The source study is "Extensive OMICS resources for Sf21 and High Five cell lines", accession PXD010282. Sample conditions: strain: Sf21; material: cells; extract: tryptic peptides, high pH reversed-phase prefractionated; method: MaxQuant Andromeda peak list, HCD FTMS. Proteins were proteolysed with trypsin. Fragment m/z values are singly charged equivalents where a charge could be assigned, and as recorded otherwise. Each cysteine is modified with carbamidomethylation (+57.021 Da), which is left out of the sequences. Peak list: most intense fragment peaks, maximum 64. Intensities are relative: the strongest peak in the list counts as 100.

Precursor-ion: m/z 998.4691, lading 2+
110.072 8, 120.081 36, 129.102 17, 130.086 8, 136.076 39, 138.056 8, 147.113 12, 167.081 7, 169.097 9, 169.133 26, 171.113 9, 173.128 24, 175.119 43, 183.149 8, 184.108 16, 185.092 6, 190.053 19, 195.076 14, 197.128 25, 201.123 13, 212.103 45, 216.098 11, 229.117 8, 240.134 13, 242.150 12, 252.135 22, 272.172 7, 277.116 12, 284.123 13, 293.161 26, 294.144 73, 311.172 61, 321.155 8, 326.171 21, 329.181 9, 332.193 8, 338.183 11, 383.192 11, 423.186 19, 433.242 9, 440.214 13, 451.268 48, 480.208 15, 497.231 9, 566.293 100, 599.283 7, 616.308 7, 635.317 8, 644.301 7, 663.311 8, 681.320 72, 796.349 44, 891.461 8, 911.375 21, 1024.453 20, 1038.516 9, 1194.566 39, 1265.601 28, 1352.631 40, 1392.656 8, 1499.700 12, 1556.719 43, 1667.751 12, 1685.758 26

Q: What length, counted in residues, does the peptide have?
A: It contains 18 residues.

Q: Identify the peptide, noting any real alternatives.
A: NPVEGFSAGLIDDN[Deamidated]DIYR
P(correct): 0.99
Also possible: nothing close

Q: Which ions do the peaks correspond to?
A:
  175.119 y1+
  338.183 y2+
  451.268 y3+
  566.293 y4+
  681.320 y5+
  796.349 y6+
  911.375 y7+
  1024.453 y8+
  1194.566 y10+
  1265.601 y11+
  1352.631 y12+
  1499.700 y13+
  1556.719 y14+
  1685.758 y15+
  212.103 b2+
  311.172 b3+
  440.214 b4+
  497.231 b5+
  644.301 b6+
  321.155 y2-NH3+
  663.311 y5-H2O+
  1667.751 y15-H2O+
  195.076 b2-NH3+
  293.161 b3-H2O+
  294.144 b3-NH3+
  423.186 b4-NH3+
  480.208 b5-NH3+
  184.108 a2+
  616.308 a6+
  169.133 PV-CO internal
  171.113 GL internal
  197.128 PV internal
  201.123 VE-CO internal
  216.098 SAG internal
  229.117 VE internal
  242.150 AGL internal
  326.171 PVE internal
  329.181 SAGL internal
  383.192 PVEG internal
  120.081 F immonium
  136.076 Y immonium